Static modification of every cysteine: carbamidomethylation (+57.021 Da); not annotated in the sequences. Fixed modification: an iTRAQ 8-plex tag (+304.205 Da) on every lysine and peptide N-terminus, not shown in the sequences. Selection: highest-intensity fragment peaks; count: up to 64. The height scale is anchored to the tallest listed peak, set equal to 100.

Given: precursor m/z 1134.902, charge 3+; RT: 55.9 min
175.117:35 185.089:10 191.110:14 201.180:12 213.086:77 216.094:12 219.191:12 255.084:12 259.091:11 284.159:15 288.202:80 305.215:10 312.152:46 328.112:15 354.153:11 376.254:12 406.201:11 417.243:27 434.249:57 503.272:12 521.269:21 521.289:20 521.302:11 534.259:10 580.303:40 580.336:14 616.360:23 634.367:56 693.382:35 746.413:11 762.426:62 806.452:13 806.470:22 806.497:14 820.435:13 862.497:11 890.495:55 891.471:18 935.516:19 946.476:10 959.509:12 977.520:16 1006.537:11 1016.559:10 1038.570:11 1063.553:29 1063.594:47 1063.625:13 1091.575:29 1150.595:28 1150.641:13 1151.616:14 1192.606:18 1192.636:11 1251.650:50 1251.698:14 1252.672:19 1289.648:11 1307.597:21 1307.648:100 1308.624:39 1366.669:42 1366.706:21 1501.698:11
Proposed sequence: ESLQQSNTDPDVLSAFDTSGAEILYEIR (confidence 0.99)
Elemental formula: C140[13C]7H232N37[15N]O54
Share of listed intensity explained: 68%
Backbone bonds with an ion: 21 of 27
Observed mass: 3401.684 Da
Order not fixed by the main ion series: P10-F16
Matched peaks:
- 1307.648: b9
- 288.202: y2
- 213.086: internal DP
- 762.426: b4
- 434.249: b1
- 634.367: b3
- 890.495: b5
- 1251.650: y11
- 1063.594: y9
- 312.152: internal PDV
- 1366.669: y12
- 580.303: y4
- 693.382: y5
- 175.117: y1
- 1091.575: b7
- 1150.595: y10
- 417.243: y3
- 616.360: b3-H2O
- 806.470: y6
- 521.289: b2
- 935.516: y7
- 1192.606: b8
- 977.520: b6
- 328.112: internal DPD
- 503.272: b2-H2O
- 959.509: b6-H2O
- 1501.698: b11-H2O
- 1006.537: y8
- 1289.648: b9-H2O
- 185.089: internal DP-CO

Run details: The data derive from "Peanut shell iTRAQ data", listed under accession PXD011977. Sampled organism(s): Arachis hypogaea. Sample conditions: run type: fraction series; material: shell; extract: high-pH reversed-phase peptide fraction; itraq channels: mixed treatment conditions. The sample was digested using trypsin. Spectra were acquired on TripleTOF 5600.